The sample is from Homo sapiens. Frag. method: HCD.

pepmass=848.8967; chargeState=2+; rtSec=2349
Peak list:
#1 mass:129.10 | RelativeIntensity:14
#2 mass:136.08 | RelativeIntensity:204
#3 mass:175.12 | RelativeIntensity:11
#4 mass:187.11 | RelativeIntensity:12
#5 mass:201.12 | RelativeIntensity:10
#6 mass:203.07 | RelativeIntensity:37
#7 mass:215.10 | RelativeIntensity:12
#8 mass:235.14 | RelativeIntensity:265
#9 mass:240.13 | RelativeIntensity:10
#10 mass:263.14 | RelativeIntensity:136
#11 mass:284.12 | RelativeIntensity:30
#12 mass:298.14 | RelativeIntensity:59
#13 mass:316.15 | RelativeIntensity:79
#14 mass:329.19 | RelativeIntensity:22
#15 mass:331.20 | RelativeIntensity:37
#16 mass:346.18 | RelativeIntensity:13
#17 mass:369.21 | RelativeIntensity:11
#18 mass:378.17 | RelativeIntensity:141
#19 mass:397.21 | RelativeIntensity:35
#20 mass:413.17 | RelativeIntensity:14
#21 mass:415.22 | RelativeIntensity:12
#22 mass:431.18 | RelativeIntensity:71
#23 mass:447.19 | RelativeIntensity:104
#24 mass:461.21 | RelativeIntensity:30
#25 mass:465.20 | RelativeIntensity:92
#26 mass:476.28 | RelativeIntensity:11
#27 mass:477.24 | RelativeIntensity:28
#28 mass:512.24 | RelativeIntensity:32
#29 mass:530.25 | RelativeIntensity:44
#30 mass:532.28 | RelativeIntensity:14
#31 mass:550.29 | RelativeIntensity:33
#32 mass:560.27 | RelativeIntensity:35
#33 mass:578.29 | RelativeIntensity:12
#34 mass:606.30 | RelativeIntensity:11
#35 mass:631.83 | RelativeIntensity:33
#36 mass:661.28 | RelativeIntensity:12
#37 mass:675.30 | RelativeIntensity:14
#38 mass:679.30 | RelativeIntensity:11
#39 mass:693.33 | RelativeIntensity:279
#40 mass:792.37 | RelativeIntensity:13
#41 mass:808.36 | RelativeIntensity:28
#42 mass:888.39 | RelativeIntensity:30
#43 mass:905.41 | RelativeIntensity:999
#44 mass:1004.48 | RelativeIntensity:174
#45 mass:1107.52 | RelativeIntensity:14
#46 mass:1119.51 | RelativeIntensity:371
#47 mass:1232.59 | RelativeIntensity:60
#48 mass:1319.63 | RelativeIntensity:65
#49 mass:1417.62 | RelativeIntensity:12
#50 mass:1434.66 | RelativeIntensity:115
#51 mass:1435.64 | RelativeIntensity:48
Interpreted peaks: 175.12 [y1 +R] | 329.19 [y3 +GP] | 606.30 [y5 +YN] | 693.33 [y6 +S] | 808.36 [y7 +D] | 905.41 [y8 +P] | 1004.48 [y9 +V] | 1119.51 [y10 +D] | 1232.59 [y11 +I] | 1319.63 [y12 +S] | 1434.66 [y13 +D] | 263.14 [b2 +YV] | 378.17 [b3 +D] | 465.20 [b4 +S] | 578.29 [b5 +I] | 792.37 [b7 +DV] | 888.39 [y8-NH3] | 1417.62 [y13-NH3] | 447.19 [b4-H2O] | 560.27 [b5-H2O] | 675.30 [b6-H2O] | 235.14 [a2] | 550.29 [a5] | 187.11 [internal VD-CO] | 201.12 [internal SI] | 203.07 [internal DS] | 215.10 [internal VD] | 298.14 [internal DSI-H2O] | 316.15 [internal DSI] | 431.18 [internal DSID] | 136.08 [Imm-Y]
Best match: YVDSIDVPDSYNGPR
How sure: 0.99
Chemical formula: C74H109N19O27 | Monoisotopic mass: 1695.7740 Da | Precursor mass error: +2.8 ppm | Protein's organism: Homo sapiens | Measured neutral mass: 1695.779 Da | Residues the ladder does not order: Y1-V2, Y11-N12, G13-P14